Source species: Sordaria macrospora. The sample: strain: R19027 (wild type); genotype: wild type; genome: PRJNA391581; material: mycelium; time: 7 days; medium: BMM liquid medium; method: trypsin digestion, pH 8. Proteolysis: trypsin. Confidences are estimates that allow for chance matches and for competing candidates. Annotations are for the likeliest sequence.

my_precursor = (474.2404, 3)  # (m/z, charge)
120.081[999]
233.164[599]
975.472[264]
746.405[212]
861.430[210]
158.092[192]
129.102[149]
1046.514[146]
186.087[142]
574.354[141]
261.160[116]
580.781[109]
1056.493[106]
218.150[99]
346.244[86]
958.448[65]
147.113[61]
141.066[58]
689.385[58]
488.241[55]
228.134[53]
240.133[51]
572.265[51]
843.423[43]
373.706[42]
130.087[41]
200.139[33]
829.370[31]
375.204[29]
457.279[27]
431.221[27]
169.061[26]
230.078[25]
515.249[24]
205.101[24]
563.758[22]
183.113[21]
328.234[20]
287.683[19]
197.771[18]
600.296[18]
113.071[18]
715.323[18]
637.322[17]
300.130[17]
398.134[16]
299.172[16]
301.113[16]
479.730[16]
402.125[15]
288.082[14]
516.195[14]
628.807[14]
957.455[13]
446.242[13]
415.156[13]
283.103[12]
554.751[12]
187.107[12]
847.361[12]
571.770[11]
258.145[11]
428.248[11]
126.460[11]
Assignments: 147.113: y1 +K | 218.150: y2 +A | 346.244: y3 +K | 574.354: y5 +VE | 287.683: y5^2 | 689.385: y6 +D | 746.405: y7 +G | 373.706: y7^2 | 861.430: y8 +D | 431.221: y8^2 | 975.472: y9 +N | 488.241: y9^2 | 1046.514: y10 +A | 580.781: y11^2 +N | 637.322: y12^2 +L | 261.160: b2 +FL | 375.204: b3 +N | 446.242: b4 +A | 847.361: b8 | 129.102: y1-H2O | 130.087: y1-NH3 | 200.139: y2-H2O | 328.234: y3-H2O | 457.279: y4-H2O | 843.423: y8-H2O | 957.455: y9-H2O | 958.448: y9-NH3 | 479.730: y9-NH3^2 | 515.249: y10-NH3^2 | 571.770: y11-H2O^2 | 572.265: y11-NH3^2 | 628.807: b12-H2O^2 | 233.164: a2 | 158.092: NA-CO internal | 186.087: NA internal | 228.134: LN internal | 230.078: ND internal | 240.133: EK-H2O internal | 258.145: EK internal | 288.082: DGD internal | 299.172: LNA internal | 300.130: NAN internal | 301.113: AND internal | 402.125: NDGD internal | 415.156: NAND internal | 428.248: VEKA internal | 120.081: F immonium
Rank 1: FLNANDGDVEKAK (high, 99%)
Mods: none
Molecular formula: C61H97N17O22
Error: -0.0 ppm
Share of listed intensity explained: 91%
Backbone bonds with an ion: 11 of 12
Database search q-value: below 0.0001
Observed mass: 1419.699 Da
Stretches of unproven order: V9-E10